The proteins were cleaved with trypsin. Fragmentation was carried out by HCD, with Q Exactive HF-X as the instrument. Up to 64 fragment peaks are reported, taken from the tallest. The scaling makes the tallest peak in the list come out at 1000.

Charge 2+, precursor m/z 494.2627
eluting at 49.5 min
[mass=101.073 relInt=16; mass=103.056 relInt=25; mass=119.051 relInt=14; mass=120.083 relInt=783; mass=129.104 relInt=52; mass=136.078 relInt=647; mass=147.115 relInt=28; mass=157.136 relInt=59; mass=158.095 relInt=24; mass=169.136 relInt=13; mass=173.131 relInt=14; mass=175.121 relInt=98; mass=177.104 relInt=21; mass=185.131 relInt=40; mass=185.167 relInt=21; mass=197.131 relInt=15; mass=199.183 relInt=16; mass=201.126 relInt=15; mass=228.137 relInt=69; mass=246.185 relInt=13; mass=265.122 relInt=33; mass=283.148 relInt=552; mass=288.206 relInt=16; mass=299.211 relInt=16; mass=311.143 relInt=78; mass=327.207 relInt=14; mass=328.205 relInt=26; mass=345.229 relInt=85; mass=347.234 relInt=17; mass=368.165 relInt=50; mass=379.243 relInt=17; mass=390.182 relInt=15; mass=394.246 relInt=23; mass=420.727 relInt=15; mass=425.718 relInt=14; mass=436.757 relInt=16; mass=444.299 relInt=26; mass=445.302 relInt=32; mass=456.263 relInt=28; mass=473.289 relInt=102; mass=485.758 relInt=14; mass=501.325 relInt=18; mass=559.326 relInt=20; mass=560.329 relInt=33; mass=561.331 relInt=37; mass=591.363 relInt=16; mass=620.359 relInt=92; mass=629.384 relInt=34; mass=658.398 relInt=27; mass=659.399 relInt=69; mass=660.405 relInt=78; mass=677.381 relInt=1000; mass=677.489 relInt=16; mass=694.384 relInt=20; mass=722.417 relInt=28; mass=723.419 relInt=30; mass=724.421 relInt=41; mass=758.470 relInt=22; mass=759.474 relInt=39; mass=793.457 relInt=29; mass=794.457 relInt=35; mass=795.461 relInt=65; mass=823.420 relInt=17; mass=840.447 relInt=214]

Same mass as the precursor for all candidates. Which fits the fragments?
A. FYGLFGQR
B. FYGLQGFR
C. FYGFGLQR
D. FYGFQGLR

Candidate D, FYGFQGLR. b and y ions with a match: 7 for A, 7 for B, 8 for C and 10 for D.

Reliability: 0.99
Identified fragments: [(175.121, "y1"), (288.206, "y2"), (345.229, "y3"), (473.289, "y4"), (620.359, "y5"), (677.381, "y6"), (840.447, "y7"), (420.727, "y7++"), (311.143, "b2"), (368.165, "b3"), (158.095, "y1-NH3"), (328.205, "y3-NH3"), (456.263, "y4-NH3"), (823.420, "y7-NH3"), (283.148, "a2"), (390.182, "internal GFQG"), (101.073, "imm. Q"), (120.083, "imm. F"), (136.078, "imm. Y")]
Likely co-fragmented peptide: GGLVVDVGIR (2+, m/z 492.80): b3 228.137, b4 327.207, y4 444.299, y5 559.326, y6 658.398